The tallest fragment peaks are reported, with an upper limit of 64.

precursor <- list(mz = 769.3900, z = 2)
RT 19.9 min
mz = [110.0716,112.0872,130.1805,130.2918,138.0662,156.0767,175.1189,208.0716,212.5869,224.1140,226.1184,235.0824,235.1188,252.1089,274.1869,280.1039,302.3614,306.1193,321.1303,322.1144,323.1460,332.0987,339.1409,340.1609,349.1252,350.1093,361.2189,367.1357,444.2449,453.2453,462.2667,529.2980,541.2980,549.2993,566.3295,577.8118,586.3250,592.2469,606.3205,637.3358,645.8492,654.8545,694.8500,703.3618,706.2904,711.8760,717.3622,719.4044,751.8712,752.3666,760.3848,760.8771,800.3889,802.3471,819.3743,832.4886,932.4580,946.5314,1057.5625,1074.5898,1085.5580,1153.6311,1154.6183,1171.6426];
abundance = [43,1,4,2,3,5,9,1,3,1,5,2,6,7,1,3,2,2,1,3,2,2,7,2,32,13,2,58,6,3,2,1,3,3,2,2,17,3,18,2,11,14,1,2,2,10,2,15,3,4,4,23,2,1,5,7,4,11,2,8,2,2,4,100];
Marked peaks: immonium H 110.0716; immonium R-NH3 112.0872; y1 175.1189; NH-CO internal 224.1140; PQ internal 226.1184; HP internal 235.1188; NH internal 252.1089; y2 274.1869; a3 339.1409; PQN internal 340.1609; b3-H2O 349.1252; b3-NH3 350.1093; y3 361.2189; b3 367.1357; PQNL internal 453.2453; y4 462.2667; y5 549.2993; PQNLL internal 566.3295; y11-NH3²⁺ 577.8118; y11²⁺ 586.3250; b5 592.2469; y6 606.3205; y12-H2O²⁺ 645.8492; y12²⁺ 654.8545; y13-NH3²⁺ 703.3618; b6 706.2904; y13²⁺ 711.8760; y7 719.4044; prec-H2O²⁺ 760.3848; prec-NH3²⁺ 760.8771; b7-NH3 802.3471; b7 819.3743; y8 832.4886; b8 932.4580; y9 946.5314; y10-NH3 1057.5625; y10 1074.5898; y11-H2O 1153.6311; y11-NH3 1154.6183; y11 1171.6426
Peptide matches:
1. DNHPQNLLGSTSVR (confidence 99%)
Mods: none | Molecular formula: C63H104N22O23 | Cleavages seen: 13 of 13 | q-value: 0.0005 | Measured neutral mass: 1536.765 Da | Residues the ladder does not order: none

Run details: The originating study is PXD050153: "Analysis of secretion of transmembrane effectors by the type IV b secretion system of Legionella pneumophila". In terms of species, the sample is from Legionella pneumophila. The protease used was trypsin. The peptide ions were fragmented by HCD; the mass spectrometer was Q Exactive.